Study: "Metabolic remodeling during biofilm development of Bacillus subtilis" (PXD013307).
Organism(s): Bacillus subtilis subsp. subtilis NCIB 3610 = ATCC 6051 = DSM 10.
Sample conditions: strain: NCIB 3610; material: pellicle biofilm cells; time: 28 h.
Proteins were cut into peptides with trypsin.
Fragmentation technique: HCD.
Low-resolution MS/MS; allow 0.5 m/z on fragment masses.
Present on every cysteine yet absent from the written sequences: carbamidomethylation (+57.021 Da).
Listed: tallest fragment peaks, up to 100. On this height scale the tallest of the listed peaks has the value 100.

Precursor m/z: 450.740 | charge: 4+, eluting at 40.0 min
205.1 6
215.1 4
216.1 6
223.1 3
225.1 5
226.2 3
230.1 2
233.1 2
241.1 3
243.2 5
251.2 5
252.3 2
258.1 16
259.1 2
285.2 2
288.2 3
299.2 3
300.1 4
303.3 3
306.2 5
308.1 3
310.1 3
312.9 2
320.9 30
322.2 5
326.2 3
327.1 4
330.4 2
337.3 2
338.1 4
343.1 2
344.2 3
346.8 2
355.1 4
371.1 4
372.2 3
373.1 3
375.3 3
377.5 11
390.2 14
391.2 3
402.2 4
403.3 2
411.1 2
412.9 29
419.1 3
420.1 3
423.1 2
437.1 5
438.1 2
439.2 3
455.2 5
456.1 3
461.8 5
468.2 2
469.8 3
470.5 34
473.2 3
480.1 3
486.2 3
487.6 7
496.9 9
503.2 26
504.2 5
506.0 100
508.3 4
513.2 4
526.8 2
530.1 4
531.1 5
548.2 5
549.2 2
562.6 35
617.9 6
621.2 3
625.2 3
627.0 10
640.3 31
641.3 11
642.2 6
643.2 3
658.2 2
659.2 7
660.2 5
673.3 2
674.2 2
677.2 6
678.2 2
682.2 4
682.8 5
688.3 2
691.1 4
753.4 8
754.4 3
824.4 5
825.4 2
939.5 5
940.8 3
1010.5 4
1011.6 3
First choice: GFTNQEIADALHLSKR, 99%
Monoisotopic mass: 1798.9326 Da | Explained intensity: 62% | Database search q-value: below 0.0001 | Taxon: Bacillus subtilis | Residues whose order the peaks leave open: G1-F2, T3-N4, S14-R16
Peak assignments: b2 (205.1); y5^2+ (320.9); y6^2+ (377.5); y3 (390.2); y3 isotope (391.2); y7^2+ (412.9); b4 (420.1); y8^2+ (470.5); y9-18^2+ (496.9); y4 (503.2); y4 isotope (504.2); y9^2+ (506.0); b5-18 (530.1); b5 (548.2); b5 isotope (549.2); y10^2+ (562.6); y11^2+ (627.0); y5 (640.3); y5 isotope (641.3); b6-18 (659.2); b6 (677.2); b6 isotope (678.2); y6 (753.4); y6 isotope (754.4); y7 (824.4); y7 isotope (825.4); y8 (939.5); y9 (1010.5); y9 isotope (1011.6)